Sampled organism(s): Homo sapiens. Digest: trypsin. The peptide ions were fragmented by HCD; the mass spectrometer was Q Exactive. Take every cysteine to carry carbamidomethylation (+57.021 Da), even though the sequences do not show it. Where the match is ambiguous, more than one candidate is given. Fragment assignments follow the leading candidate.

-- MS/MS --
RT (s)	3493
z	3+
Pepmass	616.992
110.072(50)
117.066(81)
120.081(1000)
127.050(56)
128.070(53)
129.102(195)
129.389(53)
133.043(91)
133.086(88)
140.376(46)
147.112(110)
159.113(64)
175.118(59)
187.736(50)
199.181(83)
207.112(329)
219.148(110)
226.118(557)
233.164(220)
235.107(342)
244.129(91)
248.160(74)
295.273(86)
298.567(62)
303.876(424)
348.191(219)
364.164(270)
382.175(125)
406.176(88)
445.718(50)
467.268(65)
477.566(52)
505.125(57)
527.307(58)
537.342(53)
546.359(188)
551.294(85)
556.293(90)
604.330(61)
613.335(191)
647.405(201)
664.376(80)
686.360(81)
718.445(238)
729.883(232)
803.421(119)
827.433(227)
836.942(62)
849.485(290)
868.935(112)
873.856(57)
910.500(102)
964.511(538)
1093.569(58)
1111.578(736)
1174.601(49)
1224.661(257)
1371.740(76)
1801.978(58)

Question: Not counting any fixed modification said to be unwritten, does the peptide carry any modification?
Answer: None to report.

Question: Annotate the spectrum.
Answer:
| m/z | ion |
|---|---|
| 147.11 | y1 +K |
| 248.16 | y2 +T |
| 546.36 | y5 +GKL |
| 647.41 | y6 +T |
| 718.45 | y7 +A |
| 849.49 | y8 +M |
| 964.51 | y9 +D |
| 1111.58 | y10 +F |
| 556.29 | y10 2+ |
| 1224.66 | y11 +L |
| 1371.74 | y12 +F |
| 729.88 | y13 2+ +S |
| 803.42 | y14 2+ +F |
| 244.13 | b3 +GSV |
| 129.10 | y1-H2O |
| 1093.57 | y10-H2O |
| 127.05 | b2-H2O |
| 226.12 | b3-H2O |
| 117.07 | a2 |
| 207.11 | int. FS-CO |
| 235.11 | int. FS |
| 348.19 | int. SFL |
| 364.16 | int. FSF-H2O |
| 382.18 | int. FSF |
| 120.08 | imm(F) |

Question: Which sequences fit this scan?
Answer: GSVFSFLFDMATGKLTK
Conf.: 0.99
Other possibilities: none close

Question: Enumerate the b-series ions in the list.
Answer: b3.

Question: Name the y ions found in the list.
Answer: y1, y2, y5, y6, y7, y8, y9, y10, y11, y12, y13 and y14.